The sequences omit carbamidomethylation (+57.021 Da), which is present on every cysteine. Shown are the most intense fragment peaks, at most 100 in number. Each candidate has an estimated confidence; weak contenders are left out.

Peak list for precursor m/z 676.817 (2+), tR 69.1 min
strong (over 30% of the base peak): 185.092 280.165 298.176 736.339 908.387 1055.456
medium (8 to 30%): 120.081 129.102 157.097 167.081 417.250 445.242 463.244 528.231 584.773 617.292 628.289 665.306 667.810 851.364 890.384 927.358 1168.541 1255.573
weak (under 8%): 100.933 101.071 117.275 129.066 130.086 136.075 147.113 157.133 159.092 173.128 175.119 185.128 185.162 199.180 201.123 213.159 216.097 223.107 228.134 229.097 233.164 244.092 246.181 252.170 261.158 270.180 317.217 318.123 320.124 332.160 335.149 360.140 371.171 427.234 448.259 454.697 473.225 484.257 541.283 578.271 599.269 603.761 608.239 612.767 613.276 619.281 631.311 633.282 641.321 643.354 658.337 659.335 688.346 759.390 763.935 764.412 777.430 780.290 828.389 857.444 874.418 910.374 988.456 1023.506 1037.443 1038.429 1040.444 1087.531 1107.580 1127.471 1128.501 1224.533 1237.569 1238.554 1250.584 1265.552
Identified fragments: {"y1 +K": 147.11, "y3 +CR": 463.24, "y4 +D": 578.27, "y5 +S": 665.31, "y6 +A": 736.34, "y7 +D": 851.36, "y8 +G": 908.39, "y8 2+": 454.70, "y9 +F": 1055.46, "y9 2+": 528.23, "y10 +I": 1168.54, "y10 2+": 584.77, "y11 +S": 1255.57, "y11 2+": 628.29, "b2 +PS": 185.09, "b3 +I": 298.18, "b4 +F": 445.24, "b6 +GD": 617.29, "b9 +ASD": 890.38, "b11 2+ +CR": 603.76, "y1-H2O": 129.10, "y1-NH3": 130.09, "y9-H2O": 1037.44, "y9-NH3": 1038.43, "y11-H2O": 1237.57, "y11-NH3": 1238.55, "y11-H2O 2+": 619.28, "b2-H2O": 167.08, "b3-H2O": 280.17, "b4-H2O": 427.23, "b5-H2O": 484.26, "a2": 157.10, "a3": 270.18, "a4": 417.25, "p-H2O 2+": 667.81, "internal-SI-CO": 173.13, "internal-SI": 201.12, "internal-IF-CO": 233.16, "internal-GDA": 244.09, "internal-IF": 261.16, "internal-FGD": 320.12, "imm F": 120.08}
Candidate: PSIFGDASDCRK
Conf.: near certain, 99%
Not ruled out: n/a
PTMs: only the fixed ones; Molecular formula: C56H89N17O20S; Calculated mass: 1351.6190 Da; Share of listed intensity explained: 79%; Cleavages seen: 10 of 11; Source protein: OmpA family protein (DWX27_06550, A0A3E4I2T6); Measured neutral mass: 1351.619 Da; Peptide ends: one end was not made by the enzyme; Order taken from the database: C10-R11

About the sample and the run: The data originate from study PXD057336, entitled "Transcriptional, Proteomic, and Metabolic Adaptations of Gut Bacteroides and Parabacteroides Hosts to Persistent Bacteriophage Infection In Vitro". The peptides result from digestion with trypsin. Tandem mass spectra were obtained on Orbitrap Exploris 480 by means of HCD fragmentation.